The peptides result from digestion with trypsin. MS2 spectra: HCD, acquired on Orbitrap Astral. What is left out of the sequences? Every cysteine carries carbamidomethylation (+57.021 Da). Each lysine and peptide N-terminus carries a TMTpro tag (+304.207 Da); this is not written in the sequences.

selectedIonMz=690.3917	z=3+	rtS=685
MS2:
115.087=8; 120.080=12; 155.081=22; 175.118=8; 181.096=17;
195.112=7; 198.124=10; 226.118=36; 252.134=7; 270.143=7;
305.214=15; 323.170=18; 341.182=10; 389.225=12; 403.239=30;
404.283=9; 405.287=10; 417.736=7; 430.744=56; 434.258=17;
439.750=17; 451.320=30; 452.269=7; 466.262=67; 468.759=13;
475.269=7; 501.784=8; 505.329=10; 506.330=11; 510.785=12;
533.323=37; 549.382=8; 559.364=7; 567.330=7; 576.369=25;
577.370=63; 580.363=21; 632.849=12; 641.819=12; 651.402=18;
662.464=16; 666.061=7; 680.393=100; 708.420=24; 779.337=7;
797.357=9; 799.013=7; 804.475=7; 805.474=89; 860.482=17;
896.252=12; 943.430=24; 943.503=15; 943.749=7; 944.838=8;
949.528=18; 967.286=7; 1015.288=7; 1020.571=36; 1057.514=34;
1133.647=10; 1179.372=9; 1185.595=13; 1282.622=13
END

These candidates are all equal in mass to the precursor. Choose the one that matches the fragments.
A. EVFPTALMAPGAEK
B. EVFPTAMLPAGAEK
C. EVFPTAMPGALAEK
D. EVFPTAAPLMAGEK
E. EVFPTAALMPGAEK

Choose E, EVFPTAALMPGAEK. b and y ions matched in the spectrum: 10 for A, 8 for B, 7 for C, 8 for D and 13 for E.

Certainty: firm, 99%
Identified fragments: 120.08 (Imm-F), 155.08 (int PG), 226.12 (int PGA), 252.13 (int PTA-18), 270.14 (int PTA), 305.21 (tag ion), 341.18 (int PTAA), 403.24 (y5^2), 434.26 (b1), 451.32 (y1), 468.76 (y6^2), 505.33 (a2), 533.32 (b2), 580.36 (y2), 651.40 (y3), 680.39 (b3), 708.42 (y4), 805.47 (y5), 860.48 (b5-18), 949.53 (b6), 1020.57 (b7), 1133.65 (b8)